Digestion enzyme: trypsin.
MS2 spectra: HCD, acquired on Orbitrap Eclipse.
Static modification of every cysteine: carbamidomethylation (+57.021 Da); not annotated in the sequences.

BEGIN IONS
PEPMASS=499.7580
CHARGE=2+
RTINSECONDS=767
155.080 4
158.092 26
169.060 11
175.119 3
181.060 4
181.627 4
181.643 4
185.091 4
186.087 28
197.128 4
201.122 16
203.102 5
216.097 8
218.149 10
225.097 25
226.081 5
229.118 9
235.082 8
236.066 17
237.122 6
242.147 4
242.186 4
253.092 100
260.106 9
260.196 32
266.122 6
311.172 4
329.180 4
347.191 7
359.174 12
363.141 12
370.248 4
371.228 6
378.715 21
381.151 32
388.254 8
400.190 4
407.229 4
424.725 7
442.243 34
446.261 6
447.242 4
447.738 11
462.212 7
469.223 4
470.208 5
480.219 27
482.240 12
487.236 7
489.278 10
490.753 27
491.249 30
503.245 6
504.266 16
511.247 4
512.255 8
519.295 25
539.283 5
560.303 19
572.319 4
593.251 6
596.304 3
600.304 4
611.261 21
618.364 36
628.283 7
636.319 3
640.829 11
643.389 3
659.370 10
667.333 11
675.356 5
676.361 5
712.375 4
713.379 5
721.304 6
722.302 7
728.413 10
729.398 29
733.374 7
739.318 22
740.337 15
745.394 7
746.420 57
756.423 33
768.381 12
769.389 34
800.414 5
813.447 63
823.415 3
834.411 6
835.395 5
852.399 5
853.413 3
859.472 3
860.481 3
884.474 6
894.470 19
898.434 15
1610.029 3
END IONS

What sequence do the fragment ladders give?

Precursor at m/z 499.7580 and 2+, hence neutral mass 997.501 Da.

Beginning at water plus a proton (19.018), read the y ions from the C-terminus:
y2 260.196: +241.178 = tentatively K + L/I, order unknown
y3 388.254: +128.058 = Q
y4 519.295: +131.041 = M
y5 618.364: +99.069 = V
y6 746.420: +128.056 = Q
Last y ion to whole peptide (MH+): 252.09 = tentatively D + H, order unknown

From the N-terminus, the b series, with one proton (1.007) as its origin:
b2 253.092: +252.085 = tentatively D + H, order unknown
b3 381.151: +128.059 = Q
b4 480.219: +99.068 = V
b5 611.261: +131.042 = M
b6 739.318: +128.057 = Q
b7 852.399: +113.081 = L/I
The whole peptide (MH+ - H2O) lies 128.10 above the last b ion, matching K

What the steps support is [252.085 Da]QVMQLK; they leave the rest open. L = Leu or Ile.

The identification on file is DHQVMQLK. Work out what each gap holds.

- DH: calculated 252.086, observed 252.085
Whole peptide: calculated 997.502 Da, measured 997.501.

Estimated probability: 0.99
Explained peaks:
y2	260.196
y3	388.254
y4	519.295
y5	618.364
y6	746.420
y7++	442.243
b2	253.092
b3	381.151
b4	480.219
b5	611.261
b6	739.318
b7	852.399
y2-H2O	242.186
y3-NH3	371.228
y6-NH3	729.398
b2-H2O	235.082
b3-H2O	363.141
b4-H2O	462.212
b5-H2O	593.251
b6-H2O	721.304
a2	225.097
prec-H2O++	490.753
internal QL	242.147
internal MQ	260.106
internal HQ	266.122
internal QVM	359.174
internal QVMQ	487.236
Probably co-isolated: NAGPVNVEAK, charge 2, m/z 499.77; its peaks: b2 186.087, y2 218.149, y3 347.191, y4 446.261, y5 560.303, y6 659.370, y7 756.423, y8 813.447